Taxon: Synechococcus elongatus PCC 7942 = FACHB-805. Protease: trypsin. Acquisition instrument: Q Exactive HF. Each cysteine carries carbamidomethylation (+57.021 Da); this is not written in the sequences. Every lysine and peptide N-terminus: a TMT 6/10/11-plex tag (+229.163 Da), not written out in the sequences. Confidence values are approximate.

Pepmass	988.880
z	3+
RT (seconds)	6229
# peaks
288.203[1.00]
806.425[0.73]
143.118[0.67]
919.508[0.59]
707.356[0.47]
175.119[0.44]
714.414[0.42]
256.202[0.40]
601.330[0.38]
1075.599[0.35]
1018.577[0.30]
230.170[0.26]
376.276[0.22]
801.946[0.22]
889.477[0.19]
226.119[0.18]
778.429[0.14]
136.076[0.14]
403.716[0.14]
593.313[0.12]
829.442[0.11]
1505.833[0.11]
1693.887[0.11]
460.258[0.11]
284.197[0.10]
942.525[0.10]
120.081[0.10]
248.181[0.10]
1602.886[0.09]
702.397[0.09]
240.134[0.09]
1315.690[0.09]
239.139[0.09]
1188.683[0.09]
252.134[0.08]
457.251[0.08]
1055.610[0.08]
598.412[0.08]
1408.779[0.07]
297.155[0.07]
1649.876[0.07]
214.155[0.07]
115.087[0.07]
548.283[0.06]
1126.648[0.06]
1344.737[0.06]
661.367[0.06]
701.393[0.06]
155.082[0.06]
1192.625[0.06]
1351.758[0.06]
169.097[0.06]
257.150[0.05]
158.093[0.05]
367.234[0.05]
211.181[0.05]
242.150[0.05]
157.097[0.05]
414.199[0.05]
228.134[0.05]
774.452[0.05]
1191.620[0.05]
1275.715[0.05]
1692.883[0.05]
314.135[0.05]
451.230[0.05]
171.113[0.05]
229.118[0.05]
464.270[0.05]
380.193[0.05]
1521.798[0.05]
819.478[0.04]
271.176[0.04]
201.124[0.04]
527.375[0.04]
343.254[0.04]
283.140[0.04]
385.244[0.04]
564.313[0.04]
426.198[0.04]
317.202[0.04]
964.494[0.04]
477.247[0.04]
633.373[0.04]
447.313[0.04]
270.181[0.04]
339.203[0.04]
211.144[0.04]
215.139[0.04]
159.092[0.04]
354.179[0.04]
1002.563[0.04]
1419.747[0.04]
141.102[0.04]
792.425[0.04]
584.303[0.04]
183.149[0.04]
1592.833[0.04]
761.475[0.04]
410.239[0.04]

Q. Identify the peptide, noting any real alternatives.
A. {"SFENVLVGISSPPGPQALIDIPTDIR": "secure, 99%"}

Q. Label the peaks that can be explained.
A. 120.08: Imm-F, 143.12: internal-GI-CO, 155.08: internal-PG, 157.10: internal-VG, 158.09: y1-NH3, 171.11: internal-GI, 175.12: y1, 183.15: internal-IP-CO, 201.12: internal-IS, 211.14: internal-IP, 226.12: internal-PQ, 229.12: internal-ID, 230.17: whole tag, 252.13: internal-PPG, 270.18: internal-LVG, 271.18: y2-NH3, 283.14: internal-GPQ, 288.20: y2, 297.16: internal-PQA, 314.14: internal-PTD, 317.20: b1, 354.18: internal-GPQA, 380.19: internal-PGPQ, 410.24: internal-PQAL, 451.23: internal-PGPQA, 464.27: b2, 477.25: internal-PPGPQ, 548.28: internal-PPGPQA, 564.31: internal-PGPQAL, 584.30: y5-NH3, 593.31: b3, 601.33: y5, 707.36: b4, 714.41: y6, 778.43: a5, 801.95: y15^2+, 806.43: b5, 829.44: y7, 919.51: b6, 942.53: y8, 1018.58: b7, 1055.61: y9, 1075.60: b8, 1126.65: y10, 1188.68: b9, 1275.72: b10, 1344.74: b11-H2O, 1351.76: y12, 1408.78: y13, 1505.83: y14, 1602.89: y15, 1693.89: b15-NH3

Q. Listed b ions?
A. b1, b2, b3, b4, b5, b6, b7, b8, b9 and b10.

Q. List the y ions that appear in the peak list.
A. y1, y2, y5, y6, y7, y8, y9, y10, y12, y13, y14 and y15.

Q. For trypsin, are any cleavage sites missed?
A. No site was missed.

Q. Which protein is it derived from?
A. DUF1400 domain-containing protein (Synpcc7942_0391, Q31R96), residues 278 to 303.